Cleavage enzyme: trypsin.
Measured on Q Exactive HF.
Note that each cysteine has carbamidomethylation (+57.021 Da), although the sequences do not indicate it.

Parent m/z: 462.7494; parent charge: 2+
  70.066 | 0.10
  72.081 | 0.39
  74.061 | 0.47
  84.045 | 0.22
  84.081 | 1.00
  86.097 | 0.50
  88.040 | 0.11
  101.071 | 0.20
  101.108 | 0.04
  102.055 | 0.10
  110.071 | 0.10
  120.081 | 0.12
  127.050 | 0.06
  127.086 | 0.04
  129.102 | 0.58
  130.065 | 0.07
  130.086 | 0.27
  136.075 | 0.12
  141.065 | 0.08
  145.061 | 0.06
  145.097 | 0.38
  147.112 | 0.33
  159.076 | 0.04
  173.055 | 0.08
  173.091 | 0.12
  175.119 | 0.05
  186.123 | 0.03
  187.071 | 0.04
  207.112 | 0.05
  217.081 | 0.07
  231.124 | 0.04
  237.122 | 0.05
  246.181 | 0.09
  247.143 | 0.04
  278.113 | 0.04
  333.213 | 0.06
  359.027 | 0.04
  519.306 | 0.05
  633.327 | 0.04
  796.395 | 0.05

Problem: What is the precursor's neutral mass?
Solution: In daltons, 923.484, from (m/z − 1.00728) × 2.

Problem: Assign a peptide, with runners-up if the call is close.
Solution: KYNWSVK
Confidence: 0.99

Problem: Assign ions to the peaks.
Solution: 72.081: imm V | 84.081: imm K-NH3 | 101.108: a1 | 129.102: y1-H2O | 130.086: y1-NH3 | 136.075: imm Y | 147.112: y1 | 246.181: y2 | 333.213: y3 | 796.395: y6

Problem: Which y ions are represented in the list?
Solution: y1, y2, y3 and y6.

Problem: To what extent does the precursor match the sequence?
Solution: Theoretical m/z 462.7505; mass error -2.4 ppm.

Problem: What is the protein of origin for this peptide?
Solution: Ribosomal protein L37 (RPL37, Q6SPR2), residues 46 to 52; number of other genes with the same peptide: 3.

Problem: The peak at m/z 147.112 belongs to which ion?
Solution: That's y1 at m/z 147.112, in other words the last residue (K), charge 1+.